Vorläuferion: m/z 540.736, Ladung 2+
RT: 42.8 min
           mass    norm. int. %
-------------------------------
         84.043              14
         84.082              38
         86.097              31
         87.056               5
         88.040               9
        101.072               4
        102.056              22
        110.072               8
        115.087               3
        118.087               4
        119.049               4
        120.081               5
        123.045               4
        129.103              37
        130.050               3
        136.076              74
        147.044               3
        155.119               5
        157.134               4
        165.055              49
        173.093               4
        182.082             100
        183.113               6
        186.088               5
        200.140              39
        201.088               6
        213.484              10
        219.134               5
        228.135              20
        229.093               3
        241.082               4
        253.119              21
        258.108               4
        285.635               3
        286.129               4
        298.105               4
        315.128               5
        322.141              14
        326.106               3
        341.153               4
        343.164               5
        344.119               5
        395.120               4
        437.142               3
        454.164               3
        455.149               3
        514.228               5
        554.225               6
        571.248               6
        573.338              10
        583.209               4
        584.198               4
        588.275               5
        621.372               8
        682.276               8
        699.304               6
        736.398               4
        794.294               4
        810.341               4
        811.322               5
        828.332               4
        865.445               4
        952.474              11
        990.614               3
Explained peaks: y1 +Y (182.082) | y2 +A (253.119) | b2 +NL (228.135) | b3 +D (343.164) | b5 +GN (514.228) | b6 +G (571.248) | b7 +Q (699.304) | b6-NH3 (554.225) | b7-NH3 (682.276) | b8-H2O (810.341) | b8-NH3 (811.322) | a1 (87.056) | a2 (200.140) | int(EA-CO) (173.093) | int(GQ) (186.088) | int(EA) (201.088) | int(GNG) (229.093) | int(QE) (258.108) | int(GQE) (315.128) | int(DGNG) (344.119) | Imm-L/I (86.097) | Imm-D (88.040) | Imm-Q (101.072) | Imm-E (102.056) | Imm-Y (136.076)
Best match: NLDGNGQEAY
Conf.: secure
Formula: C44H65N13O19
Monoisotopic mass: 1079.4520 Da
Cleavages seen: 7 of 9
Protein's organism: Homo sapiens
Order taken from the database: N1-L2, G4-N5

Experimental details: Sample from Homo sapiens. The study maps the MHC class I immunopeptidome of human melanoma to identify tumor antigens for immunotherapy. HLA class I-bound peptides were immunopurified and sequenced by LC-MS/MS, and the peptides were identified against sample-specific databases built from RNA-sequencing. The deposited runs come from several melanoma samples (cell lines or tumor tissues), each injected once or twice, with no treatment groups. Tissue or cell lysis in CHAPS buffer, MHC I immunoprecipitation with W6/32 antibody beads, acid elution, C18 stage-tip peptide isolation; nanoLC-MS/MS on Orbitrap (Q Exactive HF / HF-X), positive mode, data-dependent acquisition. Sample details: extract: MHC class I immunoprecipitated peptides. Data were acquired on peptides that had not been treated with a protease.